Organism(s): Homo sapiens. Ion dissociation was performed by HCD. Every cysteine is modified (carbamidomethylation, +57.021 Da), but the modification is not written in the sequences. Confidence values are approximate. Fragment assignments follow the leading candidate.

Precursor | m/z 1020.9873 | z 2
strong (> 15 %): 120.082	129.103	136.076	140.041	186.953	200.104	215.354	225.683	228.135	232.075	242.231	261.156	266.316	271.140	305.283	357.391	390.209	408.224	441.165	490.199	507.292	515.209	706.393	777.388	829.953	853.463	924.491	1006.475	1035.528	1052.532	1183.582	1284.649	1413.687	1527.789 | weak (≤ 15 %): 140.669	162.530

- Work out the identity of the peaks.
  261.156 (y2+) | 408.224 (y3+) | 507.292 (y4+) | 706.393 (y6+) | 853.463 (y7+) | 924.491 (y8+) | 1052.532 (y9+) | 1183.582 (y10+) | 1284.649 (y11+) | 1413.687 (y12+) | 271.140 (b3+) | 515.209 (b5+) | 129.103 (y1-H2O+) | 1035.528 (y9-NH3+) | 200.104 (internal AQ) | 228.135 (internal QV) | 490.199 (internal ETMQ) | 120.082 (imm. F)

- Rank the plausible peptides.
  1) AAQEDLETMQAFAQVFNK (very high, 99%)

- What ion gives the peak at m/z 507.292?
  m/z 507.292 is labelled y4+, which refers to the last 4 residues (VFNK), charge 1+.

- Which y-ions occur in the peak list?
  y2, y3, y4, y6, y7, y8, y9, y10, y11 and y12.

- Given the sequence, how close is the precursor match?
  Expected m/z 1020.9884; deviation -1.1 ppm.